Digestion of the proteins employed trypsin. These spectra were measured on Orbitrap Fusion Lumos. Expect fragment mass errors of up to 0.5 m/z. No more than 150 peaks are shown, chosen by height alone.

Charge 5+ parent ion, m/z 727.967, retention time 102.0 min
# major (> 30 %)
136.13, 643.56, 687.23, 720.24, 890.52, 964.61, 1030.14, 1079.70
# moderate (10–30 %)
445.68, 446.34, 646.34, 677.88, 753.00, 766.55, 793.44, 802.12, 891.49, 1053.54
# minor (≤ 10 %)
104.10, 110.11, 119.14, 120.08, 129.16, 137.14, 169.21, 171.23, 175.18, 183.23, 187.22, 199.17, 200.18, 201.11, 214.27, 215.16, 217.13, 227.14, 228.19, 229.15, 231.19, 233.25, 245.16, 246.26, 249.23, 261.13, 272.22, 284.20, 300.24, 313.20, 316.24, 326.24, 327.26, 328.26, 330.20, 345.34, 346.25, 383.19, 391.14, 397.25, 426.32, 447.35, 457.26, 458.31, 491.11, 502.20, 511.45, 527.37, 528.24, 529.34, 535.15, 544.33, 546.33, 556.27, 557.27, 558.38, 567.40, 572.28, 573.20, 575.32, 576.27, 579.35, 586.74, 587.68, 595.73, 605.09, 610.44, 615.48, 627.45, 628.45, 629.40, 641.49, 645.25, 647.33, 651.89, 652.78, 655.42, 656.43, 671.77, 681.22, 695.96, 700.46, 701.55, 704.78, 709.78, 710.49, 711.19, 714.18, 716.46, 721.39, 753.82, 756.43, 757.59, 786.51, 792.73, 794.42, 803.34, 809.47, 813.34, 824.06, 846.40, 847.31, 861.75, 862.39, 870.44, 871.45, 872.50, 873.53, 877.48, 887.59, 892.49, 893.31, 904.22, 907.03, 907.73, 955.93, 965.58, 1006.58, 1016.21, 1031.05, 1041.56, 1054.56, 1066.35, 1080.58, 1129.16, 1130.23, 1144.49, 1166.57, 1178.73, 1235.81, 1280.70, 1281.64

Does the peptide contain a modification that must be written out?
None.

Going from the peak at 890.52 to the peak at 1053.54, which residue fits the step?
The gap amounts to 163.02; the matching residue is tyrosine (Y) at residue mass 163.06.

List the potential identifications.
{"RGQDDAIMEQHHIAPIDMVVVNLYPFAETVAR": "secure, 99%"}

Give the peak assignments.
mz,ion
104.10,Imm-M
120.08,Imm-F
129.16,a1
136.13,Imm-Y
175.18,y1
214.27,b2
228.19,y2-H2O
345.34,y3
445.68,y8++
446.34,y4
447.35,y4 M+1
457.26,b4
458.31,b4 M+1
572.28,b5
573.20,b5 M+1
575.32,y5
576.27,y5 M+1
643.56,b17+++
646.34,y6
647.33,y6 M+1
687.23,b18+++
720.24,b19+++
753.00,b20+++
756.43,b7
766.55,b13++
793.44,y7
794.42,y7 M+1
802.12,b14++
872.50,y8-H2O
873.53,y8-NH3
890.52,y8
891.49,y8 M+1
907.03,b16++
964.61,b17++
1030.14,b18++
1053.54,y9
1054.56,y9 M+1
1079.70,b19++
1129.16,b20++
1166.57,y10

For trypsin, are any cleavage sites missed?
1, on the C-terminal side of R1.

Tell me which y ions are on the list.
y1, y3, y4, y5, y6, y7, y8, y9 and y10.

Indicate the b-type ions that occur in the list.
b2, b4, b5, b7, b13, b14, b16, b17, b18, b19 and b20.

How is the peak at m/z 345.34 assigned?
The ion y3 accounts for m/z 345.34: the last 3 residues (VAR), charge 1+.